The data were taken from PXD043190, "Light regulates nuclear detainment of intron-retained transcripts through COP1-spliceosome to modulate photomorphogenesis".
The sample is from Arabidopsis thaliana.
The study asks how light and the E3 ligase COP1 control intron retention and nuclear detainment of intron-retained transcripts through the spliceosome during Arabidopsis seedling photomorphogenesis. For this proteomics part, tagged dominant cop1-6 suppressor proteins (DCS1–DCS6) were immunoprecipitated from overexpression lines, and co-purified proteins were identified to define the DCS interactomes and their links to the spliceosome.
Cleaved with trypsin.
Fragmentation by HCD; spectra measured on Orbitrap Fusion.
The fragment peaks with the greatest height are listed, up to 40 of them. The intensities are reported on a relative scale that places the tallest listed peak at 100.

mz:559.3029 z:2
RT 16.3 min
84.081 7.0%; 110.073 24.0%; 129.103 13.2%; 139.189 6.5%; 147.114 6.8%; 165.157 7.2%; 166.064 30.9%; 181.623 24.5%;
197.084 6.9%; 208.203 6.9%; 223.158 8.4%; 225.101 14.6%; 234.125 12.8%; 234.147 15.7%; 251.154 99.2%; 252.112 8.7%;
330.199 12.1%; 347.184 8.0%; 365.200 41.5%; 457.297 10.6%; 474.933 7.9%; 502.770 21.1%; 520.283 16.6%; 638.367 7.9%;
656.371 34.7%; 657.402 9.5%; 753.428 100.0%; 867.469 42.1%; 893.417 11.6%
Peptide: IHNPPPVESK
Confidence in the match: almost certain, 99%
PTMs: none
Calculated mass: 1116.5928 Da
Matched intensity: 74%
Measured neutral mass: 1116.591 Da
Order taken from the database: P5-E8
Peak identities: y1+ (147.11) | y2+ (234.15) | y6+ (656.37) | y7+ (753.43) | y8+ (867.47) | y9++ (502.77) | b2+ (251.15) | b3+ (365.20) | y1-H2O+ (129.10) | y6-H2O+ (638.37) | b3-H2O+ (347.18) | a2+ (223.16) | int HN (252.11) | int PPPVE (520.28) | imm K-NH3 (84.08) | imm H (110.07)